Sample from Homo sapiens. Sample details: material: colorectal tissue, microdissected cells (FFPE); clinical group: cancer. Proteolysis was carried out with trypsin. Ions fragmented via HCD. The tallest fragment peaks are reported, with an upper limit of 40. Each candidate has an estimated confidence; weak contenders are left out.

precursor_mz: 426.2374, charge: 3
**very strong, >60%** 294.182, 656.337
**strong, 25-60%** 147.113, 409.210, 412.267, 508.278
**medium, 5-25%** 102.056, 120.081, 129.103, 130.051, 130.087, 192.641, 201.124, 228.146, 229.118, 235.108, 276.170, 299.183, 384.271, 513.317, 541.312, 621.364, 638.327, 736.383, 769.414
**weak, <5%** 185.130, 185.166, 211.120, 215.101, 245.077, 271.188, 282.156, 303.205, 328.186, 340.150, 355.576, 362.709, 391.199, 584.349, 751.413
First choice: ARALEDLVDFK
Confidence: secure
Formula: C57H93N15O18
Intensity explained: 88%
Species: Homo sapiens
Neutral mass: 1275.690 Da
Residues the ladder does not order: A1-R2
Ions assigned:
| m/z | ion |
|---|---|
| 102.056 | imm E |
| 120.081 | imm F |
| 129.103 | y1-H2O |
| 130.087 | y1-NH3 |
| 147.113 | y1 |
| 185.130 | int. AL |
| 201.124 | int. DL-CO |
| 211.120 | b2-NH3 |
| 215.101 | int. VD |
| 228.146 | b2 |
| 229.118 | int. DL |
| 245.077 | int. ED |
| 271.188 | a3 |
| 276.170 | y2-H2O |
| 282.156 | b3-NH3 |
| 294.182 | y2 |
| 299.183 | b3 |
| 328.186 | int. DLV |
| 384.271 | a4 |
| 391.199 | y3-H2O |
| 409.210 | y3 |
| 412.267 | b4 |
| 508.278 | y4 |
| 513.317 | a5 |
| 541.312 | b5 |
| 621.364 | y5 |
| 638.327 | b6-H2O |
| 656.337 | b6 |
| 736.383 | y6 |
| 751.413 | b7-H2O |